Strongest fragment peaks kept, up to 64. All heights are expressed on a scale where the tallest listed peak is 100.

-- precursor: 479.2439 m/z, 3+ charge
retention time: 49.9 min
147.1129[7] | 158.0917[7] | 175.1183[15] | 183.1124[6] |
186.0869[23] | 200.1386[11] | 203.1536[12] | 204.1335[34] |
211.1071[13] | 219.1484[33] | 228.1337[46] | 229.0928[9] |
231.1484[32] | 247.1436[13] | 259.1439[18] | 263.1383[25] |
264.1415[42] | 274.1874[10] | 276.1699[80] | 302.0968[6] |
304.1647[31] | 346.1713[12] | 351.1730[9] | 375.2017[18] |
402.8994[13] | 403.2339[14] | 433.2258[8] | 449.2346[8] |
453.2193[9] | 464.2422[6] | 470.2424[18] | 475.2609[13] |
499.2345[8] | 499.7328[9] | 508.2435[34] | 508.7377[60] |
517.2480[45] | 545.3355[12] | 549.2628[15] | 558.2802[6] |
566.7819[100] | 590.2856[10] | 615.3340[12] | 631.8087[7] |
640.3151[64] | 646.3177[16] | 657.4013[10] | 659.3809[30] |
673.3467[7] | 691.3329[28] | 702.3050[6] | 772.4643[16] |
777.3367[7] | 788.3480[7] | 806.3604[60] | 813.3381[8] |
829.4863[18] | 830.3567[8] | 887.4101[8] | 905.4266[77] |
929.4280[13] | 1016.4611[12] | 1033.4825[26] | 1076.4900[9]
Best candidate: (cam)-VFVQVDTDRDGK
Confidence: highly likely, 85%
Could also be: none
Elemental formula: C61H98N18O22; Calculated mass: 1434.7103 Da; Explained intensity: 63%; Backbone bonds with an ion: 10 of 11; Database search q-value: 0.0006; Precursor neutral mass: 1434.710 Da; Order not fixed by the main ion series: R9-D10
Peaks accounted for:
y1	147.11
y2	204.13
y4	475.26
y5	590.29
y6	691.33
y6(2+)	346.17
y7	806.36
y8	905.43
y8(2+)	453.22
y9	1033.48
y9(2+)	517.25
y10(2+)	566.78
y11(2+)	640.32
b2	304.16
b3	403.23
y7-H2O	788.35
y9-NH3	1016.46
y9-H2O(2+)	508.24
y9-NH3(2+)	508.74
y11-NH3(2+)	631.81
a2	276.17
int VQ-CO	200.14
int FV-CO	219.15
int VQ	228.13
int FV	247.14
int FVQ	375.20

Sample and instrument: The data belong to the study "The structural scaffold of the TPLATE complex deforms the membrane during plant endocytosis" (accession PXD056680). Taxon: Arabidopsis thaliana. Protease used: trypsin.